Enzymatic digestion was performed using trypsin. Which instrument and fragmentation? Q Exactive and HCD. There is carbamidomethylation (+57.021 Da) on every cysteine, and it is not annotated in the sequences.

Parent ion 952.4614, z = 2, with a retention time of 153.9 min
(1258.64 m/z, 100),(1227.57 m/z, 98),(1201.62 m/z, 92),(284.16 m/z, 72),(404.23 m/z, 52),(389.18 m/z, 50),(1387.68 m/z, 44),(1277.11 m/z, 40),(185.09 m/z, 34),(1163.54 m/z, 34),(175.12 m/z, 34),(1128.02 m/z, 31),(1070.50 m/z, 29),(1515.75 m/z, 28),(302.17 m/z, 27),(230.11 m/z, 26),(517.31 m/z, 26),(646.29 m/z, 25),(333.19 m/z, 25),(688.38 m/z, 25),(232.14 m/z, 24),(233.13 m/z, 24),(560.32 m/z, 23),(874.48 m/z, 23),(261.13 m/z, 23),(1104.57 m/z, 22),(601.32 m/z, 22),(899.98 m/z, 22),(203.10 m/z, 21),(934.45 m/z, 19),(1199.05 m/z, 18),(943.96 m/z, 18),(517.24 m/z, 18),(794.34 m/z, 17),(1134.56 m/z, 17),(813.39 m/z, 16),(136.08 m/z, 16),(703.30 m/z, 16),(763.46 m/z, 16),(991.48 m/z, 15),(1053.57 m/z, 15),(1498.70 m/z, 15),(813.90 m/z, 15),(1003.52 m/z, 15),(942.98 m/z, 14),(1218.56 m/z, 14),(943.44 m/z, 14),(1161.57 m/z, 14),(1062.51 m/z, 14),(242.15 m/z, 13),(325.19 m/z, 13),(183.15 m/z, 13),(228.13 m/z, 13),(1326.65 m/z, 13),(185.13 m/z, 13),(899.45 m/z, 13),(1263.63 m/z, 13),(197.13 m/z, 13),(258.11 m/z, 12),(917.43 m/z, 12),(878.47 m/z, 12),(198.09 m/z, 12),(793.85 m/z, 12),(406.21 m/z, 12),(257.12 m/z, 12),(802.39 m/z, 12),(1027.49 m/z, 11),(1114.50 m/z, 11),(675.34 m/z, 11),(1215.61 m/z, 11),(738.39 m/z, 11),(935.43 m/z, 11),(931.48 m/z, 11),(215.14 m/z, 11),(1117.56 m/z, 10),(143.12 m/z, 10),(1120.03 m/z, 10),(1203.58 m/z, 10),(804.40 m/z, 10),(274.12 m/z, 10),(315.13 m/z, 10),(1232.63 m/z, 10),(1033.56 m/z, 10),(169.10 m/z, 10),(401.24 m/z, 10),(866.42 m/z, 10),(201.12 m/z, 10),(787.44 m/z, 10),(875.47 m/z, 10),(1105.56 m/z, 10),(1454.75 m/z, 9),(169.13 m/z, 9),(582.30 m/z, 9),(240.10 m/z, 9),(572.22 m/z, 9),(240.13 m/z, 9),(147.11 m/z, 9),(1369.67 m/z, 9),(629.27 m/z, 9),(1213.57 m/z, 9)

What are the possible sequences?
M[Oxidation]LQQEGPPEDFVIATGR
Confidence in the match: 99%

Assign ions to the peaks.
  175.12 y1+
  232.14 y2+
  333.19 y3+
  404.23 y4+
  517.31 y5+
  878.47 y8+
  1104.57 y10+
  1201.62 y11+
  601.32 y11++
  1258.64 y12+
  1387.68 y13+
  1515.75 y14+
  261.13 b2+
  389.18 b3+
  517.24 b4+
  646.29 b5+
  703.30 b6+
  1369.67 y13-H2O+
  813.39 y15-H2O++
  197.13 b2-CH4SO+
  325.19 b3-CH4SO+
  233.13 a2+
  943.96 prec-NH3++
  230.11 internal-ATG
  315.13 internal-QEG

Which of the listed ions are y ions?
y1, y2, y3, y4, y5, y8, y10, y11, y12, y13 and y14.

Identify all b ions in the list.
b2, b3, b4, b5 and b6.